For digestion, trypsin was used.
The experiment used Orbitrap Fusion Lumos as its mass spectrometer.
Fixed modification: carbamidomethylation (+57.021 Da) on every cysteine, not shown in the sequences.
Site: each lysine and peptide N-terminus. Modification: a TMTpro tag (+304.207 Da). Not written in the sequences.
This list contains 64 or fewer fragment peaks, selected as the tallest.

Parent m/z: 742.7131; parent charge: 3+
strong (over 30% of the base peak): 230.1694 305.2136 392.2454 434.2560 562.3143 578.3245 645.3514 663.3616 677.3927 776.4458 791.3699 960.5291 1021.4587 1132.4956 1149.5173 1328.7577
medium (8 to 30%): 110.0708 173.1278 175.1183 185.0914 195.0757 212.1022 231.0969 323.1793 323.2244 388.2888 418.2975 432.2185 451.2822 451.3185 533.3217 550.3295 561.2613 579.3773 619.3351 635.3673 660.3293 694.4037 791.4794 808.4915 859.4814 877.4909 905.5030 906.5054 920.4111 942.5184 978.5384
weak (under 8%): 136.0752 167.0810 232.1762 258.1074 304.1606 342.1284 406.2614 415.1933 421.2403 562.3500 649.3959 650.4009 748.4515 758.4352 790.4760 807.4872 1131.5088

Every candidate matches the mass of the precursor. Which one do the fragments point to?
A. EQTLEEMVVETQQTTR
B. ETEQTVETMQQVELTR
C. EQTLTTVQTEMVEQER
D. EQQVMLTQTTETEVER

Answer C: EQTLTTVQTEMVEQER. Matching the b and y ions to the spectrum gives 7 for A, 2 for B, 15 for C and 4 for D.

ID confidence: 99%
Marked peaks:
175.1183,y1
231.0969,int. TE
258.1074,int. EQ
304.1606,y2
305.2136,whole tag
406.2614,a1
415.1933,y3-17
432.2185,y3
434.2560,b1
561.2613,y4
562.3143,b2
635.3673,a3
645.3514,b3-18
660.3293,y5
663.3616,b3
748.4515,a4
758.4352,b4-18
776.4458,b4
791.3699,y6
859.4814,b5-18
877.4909,b5
920.4111,y7
960.5291,b6-18
978.5384,b6
1021.4587,y8
1131.5088,y9-18
1132.4956,y9-17
1149.5173,y9
Probably co-isolated: SWVIDQK/2 at m/z 742.44, with y1 451.3185, b2 578.3245, y2 579.3773, b3 677.3927, y3 694.4037, b4 790.4760, y4 807.4872, b5 905.5030